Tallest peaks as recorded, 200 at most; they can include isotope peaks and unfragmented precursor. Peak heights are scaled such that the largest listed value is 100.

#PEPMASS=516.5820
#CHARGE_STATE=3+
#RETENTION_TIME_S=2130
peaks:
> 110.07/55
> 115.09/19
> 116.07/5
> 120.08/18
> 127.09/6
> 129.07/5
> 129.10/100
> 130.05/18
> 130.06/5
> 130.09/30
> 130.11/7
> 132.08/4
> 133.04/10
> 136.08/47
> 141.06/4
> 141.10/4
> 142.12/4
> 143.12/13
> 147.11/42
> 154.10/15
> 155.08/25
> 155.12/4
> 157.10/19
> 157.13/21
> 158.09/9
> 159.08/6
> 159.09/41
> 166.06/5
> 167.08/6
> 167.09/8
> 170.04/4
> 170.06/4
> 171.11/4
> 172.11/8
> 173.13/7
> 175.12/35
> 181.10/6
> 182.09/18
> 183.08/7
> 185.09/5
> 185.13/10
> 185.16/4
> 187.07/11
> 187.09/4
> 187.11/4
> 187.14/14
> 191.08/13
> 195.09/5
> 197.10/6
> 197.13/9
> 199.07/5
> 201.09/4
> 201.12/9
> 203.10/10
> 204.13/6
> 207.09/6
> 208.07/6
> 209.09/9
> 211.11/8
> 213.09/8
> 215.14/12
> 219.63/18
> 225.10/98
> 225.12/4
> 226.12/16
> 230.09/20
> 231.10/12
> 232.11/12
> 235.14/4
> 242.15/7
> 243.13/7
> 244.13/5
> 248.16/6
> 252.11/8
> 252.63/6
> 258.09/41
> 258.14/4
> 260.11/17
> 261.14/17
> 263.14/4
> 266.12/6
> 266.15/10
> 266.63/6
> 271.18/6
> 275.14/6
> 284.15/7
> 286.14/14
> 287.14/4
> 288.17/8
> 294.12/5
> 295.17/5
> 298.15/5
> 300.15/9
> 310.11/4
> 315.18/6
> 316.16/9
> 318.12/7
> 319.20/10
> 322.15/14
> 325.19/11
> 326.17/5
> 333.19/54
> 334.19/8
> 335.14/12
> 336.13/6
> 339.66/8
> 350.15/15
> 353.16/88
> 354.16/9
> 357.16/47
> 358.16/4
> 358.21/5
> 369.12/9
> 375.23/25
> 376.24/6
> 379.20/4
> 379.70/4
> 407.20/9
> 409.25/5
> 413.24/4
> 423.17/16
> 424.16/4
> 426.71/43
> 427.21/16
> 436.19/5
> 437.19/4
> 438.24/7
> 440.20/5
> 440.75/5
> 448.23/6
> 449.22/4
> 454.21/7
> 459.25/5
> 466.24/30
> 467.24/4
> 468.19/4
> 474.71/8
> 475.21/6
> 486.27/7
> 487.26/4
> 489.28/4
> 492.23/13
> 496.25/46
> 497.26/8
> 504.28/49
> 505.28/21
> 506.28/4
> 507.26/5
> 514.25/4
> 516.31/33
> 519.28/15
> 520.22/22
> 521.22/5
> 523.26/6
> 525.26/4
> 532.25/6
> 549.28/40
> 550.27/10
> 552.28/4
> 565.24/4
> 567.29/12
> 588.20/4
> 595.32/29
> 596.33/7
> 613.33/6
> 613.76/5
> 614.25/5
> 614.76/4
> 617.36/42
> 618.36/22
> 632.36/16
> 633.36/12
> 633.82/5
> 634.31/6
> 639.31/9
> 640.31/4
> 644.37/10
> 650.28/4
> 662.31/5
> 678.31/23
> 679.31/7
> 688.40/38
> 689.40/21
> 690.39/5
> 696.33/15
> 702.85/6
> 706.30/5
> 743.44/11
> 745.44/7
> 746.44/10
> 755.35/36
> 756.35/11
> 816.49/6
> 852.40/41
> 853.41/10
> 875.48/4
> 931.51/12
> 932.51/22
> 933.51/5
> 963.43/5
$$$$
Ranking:
- SHQLTEPC[Carbamidomethyl]VYWK, 0.99
PTMs: carbamidomethylation on C8 | Molecular formula: C70H102N18O20S | Intensity explained: 51% | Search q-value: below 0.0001 | Species: Phaeodactylum tricornutum | Neutral mass: 1546.724 Da | Stretches of unproven order: S1-H2
Explained peaks:
| m/z | ion |
|---|---|
| 110.07 | immonium H |
| 129.10 | y1-H2O |
| 130.09 | y1-NH3 |
| 133.04 | immonium C(cam) |
| 136.08 | immonium Y |
| 147.11 | y1 |
| 159.09 | immonium W |
| 187.14 | internal LT-CO |
| 197.10 | a2 |
| 197.13 | internal LT-H2O |
| 203.10 | internal TE-CO |
| 207.09 | b2-H2O |
| 213.09 | internal TE-H2O |
| 215.14 | internal LT |
| 225.10 | b2 |
| 230.09 | internal PC[Carbamidomethyl]-CO |
| 231.10 | internal TE |
| 232.11 | internal C[Carbamidomethyl]V-CO |
| 235.14 | internal VY-CO |
| 242.15 | internal QL |
| 258.09 | internal PC[Carbamidomethyl] |
| 260.11 | internal C[Carbamidomethyl]V |
| 263.14 | internal VY |
| 266.12 | internal HQ |
| 275.14 | b5-H2O(2+) |
| 284.15 | b5(2+) |
| 316.16 | y2-NH3 |
| 322.15 | internal YW-CO |
| 333.19 | y2 |
| 335.14 | b3-H2O |
| 336.13 | b3-NH3 |
| 339.66 | b6-H2O(2+) |
| 350.15 | internal YW |
| 353.16 | b3 |
| 354.16 | b3 M+1 |
| 357.16 | internal PC[Carbamidomethyl]V |
| 358.16 | internal PC[Carbamidomethyl]V M+1 |
| 379.20 | internal HQL |
| 423.17 | internal C[Carbamidomethyl]VY |
| 426.71 | y6(2+) |
| 427.21 | y6(2+) M+1 |
| 438.24 | a4 |
| 466.24 | b4 |
| 467.24 | b4 M+1 |
| 496.25 | y3 |
| 497.26 | y3 M+1 |
| 520.22 | internal PC[Carbamidomethyl]VY |
| 521.22 | internal PC[Carbamidomethyl]VY M+1 |
| 549.28 | b5-H2O |
| 567.29 | b5 |
| 595.32 | y4 |
| 596.33 | y4 M+1 |
| 678.31 | b6-H2O |
| 679.31 | b6-H2O M+1 |
| 696.33 | b6 |
| 706.30 | internal PC[Carbamidomethyl]VYW |
| 755.35 | y5 |
| 756.35 | y5 M+1 |
| 852.40 | y6 |
| 853.41 | y6 M+1 |
| 963.43 | y7-H2O |
Likely interfering peptide: QALTENHGDYDKAIESLR, 4+, precursor 515.76. Ions: y1 175.12, y3 375.23, y4 504.28, y5 617.36, y6 688.40, y7 816.49, y8 931.51

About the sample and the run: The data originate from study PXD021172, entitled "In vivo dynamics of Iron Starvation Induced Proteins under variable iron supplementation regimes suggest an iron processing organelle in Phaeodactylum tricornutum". Sample origin: Phaeodactylum tricornutum. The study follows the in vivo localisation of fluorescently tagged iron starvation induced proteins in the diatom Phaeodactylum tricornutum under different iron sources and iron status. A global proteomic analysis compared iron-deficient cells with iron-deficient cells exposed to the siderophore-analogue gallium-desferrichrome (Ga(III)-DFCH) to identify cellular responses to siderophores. Sample conditions: material: cells. The digesting enzyme was trypsin. The mass spectrometer was Q Exactive Plus.